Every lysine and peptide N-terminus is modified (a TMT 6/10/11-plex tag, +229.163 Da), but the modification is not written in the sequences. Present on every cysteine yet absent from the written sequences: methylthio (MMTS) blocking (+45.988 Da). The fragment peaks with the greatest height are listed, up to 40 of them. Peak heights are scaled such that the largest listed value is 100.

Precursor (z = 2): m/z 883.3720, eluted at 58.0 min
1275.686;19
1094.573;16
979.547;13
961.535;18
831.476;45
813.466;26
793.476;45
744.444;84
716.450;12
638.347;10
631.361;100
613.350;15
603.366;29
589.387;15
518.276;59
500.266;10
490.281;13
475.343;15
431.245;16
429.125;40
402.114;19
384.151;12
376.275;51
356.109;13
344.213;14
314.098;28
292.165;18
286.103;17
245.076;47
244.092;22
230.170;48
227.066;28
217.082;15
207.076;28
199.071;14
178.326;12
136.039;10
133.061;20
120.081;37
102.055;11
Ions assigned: 133.061: y1; 344.213: b1; 431.245: b2; 518.276: b3; 631.361: b4; 744.444: b5; 831.476: b6; 244.092: y2-H2O; 245.076: y2-NH3; 500.266: b3-H2O; 613.350: b4-H2O; 813.466: b6-H2O; 490.281: a3; 603.366: a4; 716.450: a5; 102.055: imm(E); 120.081: imm(F); 230.170: cleaved tag
Peptide: NSSLLSFDS(ph)EDEN (confidence 0.98)
Calculated mass: 1764.7294 Da
Mass error: +0.0 ppm
Explained intensity: 57%
Bond coverage: 7 of 12
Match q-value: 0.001
Peptide ends: one end was not made by the enzyme
Residues whose order the peaks leave open: F7-E12

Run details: Taxonomy: Mus musculus. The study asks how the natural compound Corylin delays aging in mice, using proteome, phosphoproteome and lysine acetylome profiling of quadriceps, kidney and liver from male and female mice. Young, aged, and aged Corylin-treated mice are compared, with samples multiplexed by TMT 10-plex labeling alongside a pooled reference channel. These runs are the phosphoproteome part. Sample conditions: strain: C57BL/6J; material: quadriceps muscle; extract: TiO2 phosphopeptide enrichment (acetyl-lysine flow-through); sex: female; mixed groups: young, aged, aged + Corylin, pooled reference. The protease used was trypsin. The peptides were measured on Orbitrap Fusion Lumos.